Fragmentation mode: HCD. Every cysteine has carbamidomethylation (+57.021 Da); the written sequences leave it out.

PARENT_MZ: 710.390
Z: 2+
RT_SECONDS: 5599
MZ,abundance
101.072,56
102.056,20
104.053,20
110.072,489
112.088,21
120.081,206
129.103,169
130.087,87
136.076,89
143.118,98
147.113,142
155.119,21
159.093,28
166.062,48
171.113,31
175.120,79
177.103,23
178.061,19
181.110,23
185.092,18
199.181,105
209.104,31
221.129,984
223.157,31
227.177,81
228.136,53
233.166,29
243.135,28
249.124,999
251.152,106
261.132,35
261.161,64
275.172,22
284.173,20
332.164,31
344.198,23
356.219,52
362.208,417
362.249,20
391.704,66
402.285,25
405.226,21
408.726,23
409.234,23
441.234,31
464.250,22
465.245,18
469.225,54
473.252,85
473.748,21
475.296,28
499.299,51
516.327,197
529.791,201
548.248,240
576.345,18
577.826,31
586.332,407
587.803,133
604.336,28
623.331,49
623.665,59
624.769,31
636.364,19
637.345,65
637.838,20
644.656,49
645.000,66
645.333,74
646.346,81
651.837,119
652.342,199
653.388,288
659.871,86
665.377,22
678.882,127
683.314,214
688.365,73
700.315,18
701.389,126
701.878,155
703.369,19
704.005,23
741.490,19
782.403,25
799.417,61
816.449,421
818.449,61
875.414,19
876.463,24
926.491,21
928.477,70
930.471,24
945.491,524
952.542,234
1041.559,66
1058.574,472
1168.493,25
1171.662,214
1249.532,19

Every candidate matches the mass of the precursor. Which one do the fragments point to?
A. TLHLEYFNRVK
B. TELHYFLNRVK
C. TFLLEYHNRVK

TFLLEYHNRVK, choice C. How many b and y ions match? 6 for A, 6 for B and 19 for C.

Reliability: 0.99
Peak identities: 147.113 = y1, 402.285 = y3, 516.327 = y4, 653.388 = y5, 816.449 = y6, 408.726 = y6^2, 945.491 = y7, 473.252 = y7^2, 1058.574 = y8, 529.791 = y8^2, 1171.662 = y9, 586.332 = y9^2, 659.871 = y10^2, 249.124 = b2, 362.208 = b3, 475.296 = b4, 604.336 = b5, 587.803 = b9^2, 637.345 = b10^2, 129.103 = y1-18, 130.087 = y1-17, 499.299 = y4-17, 636.364 = y5-17, 799.417 = y6-17, 928.477 = y7-17, 464.250 = y7-18^2, 1041.559 = y8-17, 577.826 = y9-17^2, 344.198 = b3-18, 221.129 = a2, 576.345 = a5, 701.389 = prec-18^2, 701.878 = prec-17^2, 199.181 = int. LL-28, 227.177 = int. LL, 233.166 = int. FL-28, 243.135 = int. LE, 261.161 = int. FL, 356.219 = int. LLE, 102.056 = imm E, 110.072 = imm H, 112.088 = imm R-17, 120.081 = imm F, 136.076 = imm Y